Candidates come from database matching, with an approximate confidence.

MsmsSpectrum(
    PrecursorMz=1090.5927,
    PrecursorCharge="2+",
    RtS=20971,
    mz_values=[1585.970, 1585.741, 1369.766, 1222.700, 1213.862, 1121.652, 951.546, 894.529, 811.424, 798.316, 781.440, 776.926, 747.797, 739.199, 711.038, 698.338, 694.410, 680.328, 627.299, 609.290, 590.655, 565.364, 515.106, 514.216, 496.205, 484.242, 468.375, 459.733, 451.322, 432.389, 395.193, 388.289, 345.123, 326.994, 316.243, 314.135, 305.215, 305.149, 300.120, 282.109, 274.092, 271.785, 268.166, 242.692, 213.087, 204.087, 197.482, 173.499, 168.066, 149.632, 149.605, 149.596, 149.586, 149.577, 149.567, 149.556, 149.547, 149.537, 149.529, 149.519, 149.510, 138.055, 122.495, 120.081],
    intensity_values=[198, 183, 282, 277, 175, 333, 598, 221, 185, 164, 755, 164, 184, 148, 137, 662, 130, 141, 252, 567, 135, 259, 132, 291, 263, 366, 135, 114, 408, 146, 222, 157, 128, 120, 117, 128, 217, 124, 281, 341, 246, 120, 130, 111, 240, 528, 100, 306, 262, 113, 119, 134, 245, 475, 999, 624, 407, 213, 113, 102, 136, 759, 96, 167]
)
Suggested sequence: [+42.0106]-ATPDSLALFTGLGLSENK[+304.2071] - 99%
Elemental formula: C91[13C]7H159N21[15N]2O32
Precursor error: +0.5 ppm
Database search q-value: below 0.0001
Protein's organism: Mus musculus
Neutral mass: 2179.171 Da
Fragment assignments:
120.081 → immonium F
282.109 → int. PDS-H2O
300.120 → int. PDS
305.215 → whole tag
314.135 → int. TPD
451.322 → y1
484.242 → int. PDSLA
496.205 → b5-H2O
514.216 → b5
565.364 → y2
609.290 → b6-H2O
627.299 → b6
680.328 → b7-H2O
694.410 → y3
698.338 → b7
781.440 → y4
811.424 → b8
894.529 → y5
951.546 → y6
1121.652 → y8
1222.700 → y9
1369.766 → y10

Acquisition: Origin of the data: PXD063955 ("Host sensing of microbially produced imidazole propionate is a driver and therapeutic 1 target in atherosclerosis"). Taxonomy: Mus musculus. Proteins were proteolysed with trypsin. Note that the data were acquired on Orbitrap Fusion with HCD fragmentation.